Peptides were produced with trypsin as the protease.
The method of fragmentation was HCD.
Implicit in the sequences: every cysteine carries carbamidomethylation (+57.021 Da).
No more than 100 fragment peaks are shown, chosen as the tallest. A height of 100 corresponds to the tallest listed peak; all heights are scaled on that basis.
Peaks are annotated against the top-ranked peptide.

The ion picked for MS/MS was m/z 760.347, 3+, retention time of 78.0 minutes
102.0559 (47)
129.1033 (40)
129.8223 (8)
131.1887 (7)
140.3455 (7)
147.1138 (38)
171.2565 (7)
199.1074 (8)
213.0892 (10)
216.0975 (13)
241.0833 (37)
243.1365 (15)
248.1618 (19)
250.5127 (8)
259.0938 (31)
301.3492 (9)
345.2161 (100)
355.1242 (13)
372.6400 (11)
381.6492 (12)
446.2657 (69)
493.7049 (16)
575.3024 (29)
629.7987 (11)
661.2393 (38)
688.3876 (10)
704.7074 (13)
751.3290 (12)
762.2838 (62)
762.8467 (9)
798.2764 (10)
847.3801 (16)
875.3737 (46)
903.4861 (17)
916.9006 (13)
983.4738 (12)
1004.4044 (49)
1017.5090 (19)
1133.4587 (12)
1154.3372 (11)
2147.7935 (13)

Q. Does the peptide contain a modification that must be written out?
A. The answer is no.

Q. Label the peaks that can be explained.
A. y3 (345.2161), y4 (446.2657), b6 (762.2838), b8 (1004.4044), immonium E (102.0559), b7 (875.3737), y1-H2O (129.1033), b5 (661.2393), y1 (147.1138), int. EE-H2O (241.0833), int. EE (259.0938), y5 (575.3024), y2 (248.1618), y9 (1017.5090), y8 (903.4861), b8-H2O^2 (493.7049), a7 (847.3801), int. LE (243.1365), int. NT (216.0975), b9 (1133.4587), b6^2 (381.6492), b6-H2O^2 (372.6400), y11-NH3^2 (629.7987), y6 (688.3876), int. TP (199.1074)

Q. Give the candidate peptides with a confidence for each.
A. RDCNDTLEEENTNLETPTK [very high, 99%]